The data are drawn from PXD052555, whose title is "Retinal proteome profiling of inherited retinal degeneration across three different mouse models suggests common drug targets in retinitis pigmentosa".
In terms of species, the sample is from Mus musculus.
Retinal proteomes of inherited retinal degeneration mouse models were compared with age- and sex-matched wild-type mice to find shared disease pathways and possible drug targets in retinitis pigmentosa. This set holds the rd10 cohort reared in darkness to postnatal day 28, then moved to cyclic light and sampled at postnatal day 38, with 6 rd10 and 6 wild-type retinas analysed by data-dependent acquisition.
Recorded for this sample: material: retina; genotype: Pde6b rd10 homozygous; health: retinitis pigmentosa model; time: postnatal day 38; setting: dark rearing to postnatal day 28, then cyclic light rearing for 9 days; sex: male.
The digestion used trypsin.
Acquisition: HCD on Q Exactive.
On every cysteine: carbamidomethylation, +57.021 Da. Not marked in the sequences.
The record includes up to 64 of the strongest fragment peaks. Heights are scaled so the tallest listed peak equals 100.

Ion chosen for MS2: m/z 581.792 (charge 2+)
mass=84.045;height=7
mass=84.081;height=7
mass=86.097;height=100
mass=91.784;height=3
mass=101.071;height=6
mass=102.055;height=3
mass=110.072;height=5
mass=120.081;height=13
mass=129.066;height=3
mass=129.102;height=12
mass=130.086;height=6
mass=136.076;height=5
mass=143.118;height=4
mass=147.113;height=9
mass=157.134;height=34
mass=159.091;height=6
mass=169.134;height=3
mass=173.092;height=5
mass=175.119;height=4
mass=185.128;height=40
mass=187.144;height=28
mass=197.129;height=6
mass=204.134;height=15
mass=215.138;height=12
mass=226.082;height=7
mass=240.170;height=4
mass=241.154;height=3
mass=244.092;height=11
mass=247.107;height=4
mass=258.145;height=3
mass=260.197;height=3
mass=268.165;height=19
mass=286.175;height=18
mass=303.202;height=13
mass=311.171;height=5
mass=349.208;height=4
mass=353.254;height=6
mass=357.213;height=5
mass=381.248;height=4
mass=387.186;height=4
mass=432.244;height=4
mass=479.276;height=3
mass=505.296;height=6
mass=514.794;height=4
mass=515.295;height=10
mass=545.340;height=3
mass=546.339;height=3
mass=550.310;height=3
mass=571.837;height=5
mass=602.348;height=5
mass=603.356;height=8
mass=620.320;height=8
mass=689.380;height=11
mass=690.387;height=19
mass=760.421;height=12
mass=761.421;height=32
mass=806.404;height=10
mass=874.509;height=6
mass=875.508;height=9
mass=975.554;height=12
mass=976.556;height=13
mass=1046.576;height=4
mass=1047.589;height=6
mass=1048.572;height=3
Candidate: ENIWDGVTTK, 99%
Intensity explained: 31%; Bond coverage: 6 of 9; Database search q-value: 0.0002; Protein match: Protein kinase C beta type (Prkcb, P68404); Protein positions: 490-499; Precursor neutral mass: 1161.569 Da
Fragment assignments: 84.045 -> imm. E-H2O, 84.081 -> imm. K-NH3, 86.097 -> imm. L/I, 102.055 -> a1, 129.102 -> y1-H2O, 130.086 -> y1-NH3, 147.113 -> y1, 159.091 -> imm. W, 226.082 -> b2-H2O, 244.092 -> b2, 258.145 -> internal GVT, 349.208 -> y3, 505.296 -> y5, 620.320 -> y6, 806.404 -> y7